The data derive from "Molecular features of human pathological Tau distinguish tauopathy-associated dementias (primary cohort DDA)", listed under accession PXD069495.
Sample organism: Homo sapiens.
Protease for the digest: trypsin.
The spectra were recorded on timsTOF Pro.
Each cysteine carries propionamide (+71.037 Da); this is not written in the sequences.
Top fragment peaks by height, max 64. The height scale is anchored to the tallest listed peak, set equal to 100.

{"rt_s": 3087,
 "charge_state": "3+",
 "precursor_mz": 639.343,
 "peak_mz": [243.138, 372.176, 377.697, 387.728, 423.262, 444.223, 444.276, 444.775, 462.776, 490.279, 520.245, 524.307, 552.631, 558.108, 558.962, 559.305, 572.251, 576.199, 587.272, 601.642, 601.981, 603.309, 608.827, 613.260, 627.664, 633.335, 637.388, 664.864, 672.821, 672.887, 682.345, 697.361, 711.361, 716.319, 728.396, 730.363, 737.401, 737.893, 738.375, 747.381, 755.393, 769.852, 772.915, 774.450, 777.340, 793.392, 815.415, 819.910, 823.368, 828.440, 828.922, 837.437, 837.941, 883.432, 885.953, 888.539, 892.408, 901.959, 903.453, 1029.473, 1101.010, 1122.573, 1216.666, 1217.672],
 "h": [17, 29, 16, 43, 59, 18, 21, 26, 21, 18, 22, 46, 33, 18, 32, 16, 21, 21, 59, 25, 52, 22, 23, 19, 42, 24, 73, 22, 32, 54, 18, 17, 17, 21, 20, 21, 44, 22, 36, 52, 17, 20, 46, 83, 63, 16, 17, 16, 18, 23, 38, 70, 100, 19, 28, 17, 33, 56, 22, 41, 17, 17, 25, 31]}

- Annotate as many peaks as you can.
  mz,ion
423.262,y3
524.307,y4
637.388,y5
774.450,y6
387.728,y6++
444.276,y7++
1216.666,y10
608.827,y10++
672.887,y11++
737.401,y12++
772.915,y13++
837.437,y14++
901.959,y15++
601.642,y15+++
243.138,b2
372.176,b3
572.251,b5
1029.473,b9
747.381,b13++
828.922,b14++
728.396,y12-H2O++
828.440,y14-H2O++
682.345,b6-H2O
738.375,b13-H2O++
819.910,b14-H2O++
633.335,prec-H2O+++
601.981,y15+++ M+1
837.941,y14++ M+1
1217.672,y10 M+1

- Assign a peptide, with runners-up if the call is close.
  LEEAEKEAELHLTYLK (confident, 99%)